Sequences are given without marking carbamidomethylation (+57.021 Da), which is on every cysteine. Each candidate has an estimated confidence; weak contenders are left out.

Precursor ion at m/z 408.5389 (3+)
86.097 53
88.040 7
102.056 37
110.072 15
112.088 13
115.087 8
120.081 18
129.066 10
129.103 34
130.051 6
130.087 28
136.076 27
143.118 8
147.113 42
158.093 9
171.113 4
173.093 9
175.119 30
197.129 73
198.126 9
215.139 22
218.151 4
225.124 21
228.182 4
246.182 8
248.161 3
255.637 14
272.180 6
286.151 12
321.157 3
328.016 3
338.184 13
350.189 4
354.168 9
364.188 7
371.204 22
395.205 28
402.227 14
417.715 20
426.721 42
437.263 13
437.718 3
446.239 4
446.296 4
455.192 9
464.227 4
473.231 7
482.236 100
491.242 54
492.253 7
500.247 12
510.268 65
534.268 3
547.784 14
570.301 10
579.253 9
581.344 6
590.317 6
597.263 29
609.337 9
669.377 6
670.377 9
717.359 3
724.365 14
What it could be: {"ELERVDSGYR": 0.99}
Theoretical neutral mass: 1222.5942 Da
Precursor mass error: +0.5 ppm
Bonds covered: 8 of 9
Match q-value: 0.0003
Order not shown by the fragments: R4-V5
Peak annotations:
y1+: 175.119
y2+: 338.184
y3+: 395.205
y4+: 482.236
y5+: 597.263
y7++: 426.721
y8++: 491.242
y9++: 547.784
y1-NH3+: 158.093
y2-NH3+: 321.157
y4-H2O+: 464.227
y5-H2O+: 579.253
y7-H2O++: 417.715
b2-H2O+: 225.124
b3-H2O+: 354.168
b4-H2O+: 510.268
b4-H2O++: 255.637
b5-H2O+: 609.337
b6-H2O+: 724.365
a1+: 102.056
a2+: 215.139
internal ER: 286.151
internal RVD: 371.204
internal ERVD: 500.247
imm(L/I): 86.097
imm(D): 88.040
imm(R-NH3): 112.088
imm(Y): 136.076

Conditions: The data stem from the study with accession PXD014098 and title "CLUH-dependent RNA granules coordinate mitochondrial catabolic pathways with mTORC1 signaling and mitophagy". Source organism: Mus musculus. The sample: material: primary hepatocytes; genotype: liver-specific Cluh knockout. The peptides come from proteins digested with trypsin. Fragmentation was carried out by HCD, with Q Exactive as the instrument.